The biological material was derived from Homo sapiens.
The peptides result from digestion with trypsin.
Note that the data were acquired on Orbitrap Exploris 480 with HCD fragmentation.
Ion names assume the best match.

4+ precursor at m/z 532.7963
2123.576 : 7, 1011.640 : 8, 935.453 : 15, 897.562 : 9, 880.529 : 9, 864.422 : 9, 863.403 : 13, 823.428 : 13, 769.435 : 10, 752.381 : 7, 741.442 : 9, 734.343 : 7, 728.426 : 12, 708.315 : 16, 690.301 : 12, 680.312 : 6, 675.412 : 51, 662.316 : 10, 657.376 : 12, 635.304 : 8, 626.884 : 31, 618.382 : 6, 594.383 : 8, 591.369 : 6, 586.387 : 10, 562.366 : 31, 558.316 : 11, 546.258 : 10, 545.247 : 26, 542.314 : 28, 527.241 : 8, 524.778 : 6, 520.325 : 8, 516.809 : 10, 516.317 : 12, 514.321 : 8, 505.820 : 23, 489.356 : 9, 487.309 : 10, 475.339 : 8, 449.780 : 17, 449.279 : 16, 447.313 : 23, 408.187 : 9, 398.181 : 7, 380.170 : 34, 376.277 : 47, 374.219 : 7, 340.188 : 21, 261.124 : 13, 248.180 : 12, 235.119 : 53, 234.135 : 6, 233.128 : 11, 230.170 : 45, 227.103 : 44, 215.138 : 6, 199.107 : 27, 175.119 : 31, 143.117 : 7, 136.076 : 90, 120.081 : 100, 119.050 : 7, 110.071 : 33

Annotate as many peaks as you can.
imm. H	110.071
imm. F	120.081
imm. Y	136.076
y1	175.119
internal-PE-CO	199.107
internal-PE	227.103
tag ion	230.170
internal-PY-CO	233.128
b2	235.119
internal-PY	261.124
internal-PEL	340.188
b3-H2O	380.170
b3	398.181
y5 2+	449.279
y5 2+ 13C	449.780
y6 2+	505.820
b4-H2O	527.241
b4	545.247
y7 2+	562.366
y3-NH3	586.387
y8-NH3 2+	618.382
y8 2+	626.884
y9 2+	675.412
b5-H2O	690.301
b5	708.315
y5-NH3	880.529
y5	897.562

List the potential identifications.
HPYFYAPELLFFAK[+229.1629]R - almost certain, 99%

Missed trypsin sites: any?
The missed-cleavage count is 1, with no cut after K14.

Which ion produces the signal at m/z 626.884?
At m/z 626.884 the ion is y8 2+, which denotes the last 8 residues (ELLFFAKR), charge 2+.

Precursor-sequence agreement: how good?
The calculated value is m/z 532.7950, and the resulting error is +2.5 ppm.

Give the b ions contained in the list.
b2, b3, b4 and b5.